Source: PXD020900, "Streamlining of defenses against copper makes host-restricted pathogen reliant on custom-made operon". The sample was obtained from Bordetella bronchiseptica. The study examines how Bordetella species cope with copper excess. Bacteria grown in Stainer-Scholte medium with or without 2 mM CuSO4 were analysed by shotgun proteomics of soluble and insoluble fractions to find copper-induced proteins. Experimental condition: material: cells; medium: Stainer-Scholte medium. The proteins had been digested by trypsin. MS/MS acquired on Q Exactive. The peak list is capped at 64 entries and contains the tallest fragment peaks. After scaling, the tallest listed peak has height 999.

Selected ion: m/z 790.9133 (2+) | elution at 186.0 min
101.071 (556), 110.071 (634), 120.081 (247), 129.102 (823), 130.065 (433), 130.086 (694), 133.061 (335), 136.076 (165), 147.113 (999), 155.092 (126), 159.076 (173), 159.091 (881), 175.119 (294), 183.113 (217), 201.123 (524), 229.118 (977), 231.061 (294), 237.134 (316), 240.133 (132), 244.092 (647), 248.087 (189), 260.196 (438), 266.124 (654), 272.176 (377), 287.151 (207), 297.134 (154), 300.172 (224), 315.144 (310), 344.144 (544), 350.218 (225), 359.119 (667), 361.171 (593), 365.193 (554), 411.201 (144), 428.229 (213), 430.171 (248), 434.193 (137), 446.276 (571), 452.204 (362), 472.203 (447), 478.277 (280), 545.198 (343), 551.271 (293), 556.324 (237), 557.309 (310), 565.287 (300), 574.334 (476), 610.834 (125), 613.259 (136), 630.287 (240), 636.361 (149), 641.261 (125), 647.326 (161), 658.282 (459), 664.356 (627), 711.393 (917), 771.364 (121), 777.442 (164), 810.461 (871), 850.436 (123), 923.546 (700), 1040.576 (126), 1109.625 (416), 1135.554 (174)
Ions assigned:
mz,ion
147.113,y1 +K
260.196,y2 +I
446.276,y3 +W
574.334,y4 +Q
711.393,y5 +H
810.461,y6 +V
923.546,y7 +I
1109.625,y8 +W
229.118,b2 +ID
344.144,b3 +D
472.203,b4 +Q
658.282,b5 +W
771.364,b6 +I
1135.554,b9 +VHQ
129.102,y1-18
130.086,y1-17
556.324,y4-18
557.309,y4-17
610.834,y9-17^2+
641.261,b5-17
201.123,a2
630.287,a5
231.061,DD internal
237.134,VH internal
244.092,DQ internal
266.124,HQ internal
272.176,WI-28 internal
287.151,QW-28 internal
300.172,WI internal
315.144,QW internal
350.218,IVH internal
359.119,DDQ internal
365.193,VHQ internal
428.229,QWI internal
430.171,DQW internal
452.204,HQW internal
478.277,IVHQ internal
545.198,DDQW internal
551.271,VHQW internal
565.287,HQWI internal
101.071,imm Q
110.071,imm H
159.091,imm W
Suggested sequence: IDDQWIVHQWIK
Confidence in the match: 0.99
Lower-ranked matches: -
PTMs: none
Molecular formula: C75H109N19O19
Calculated mass: 1579.8147 Da
Precursor error: -1.7 ppm
Intensity explained: 80%
Backbone bonds with an ion: 10 of 11
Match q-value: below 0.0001
Source protein: 2,3,4,5-tetrahydropyridine-2,6-dicarboxylate N-succinyltransferase (dapD, P0A4U9)
Species: Bordetella bronchiseptica
Measured neutral mass: 1579.812 Da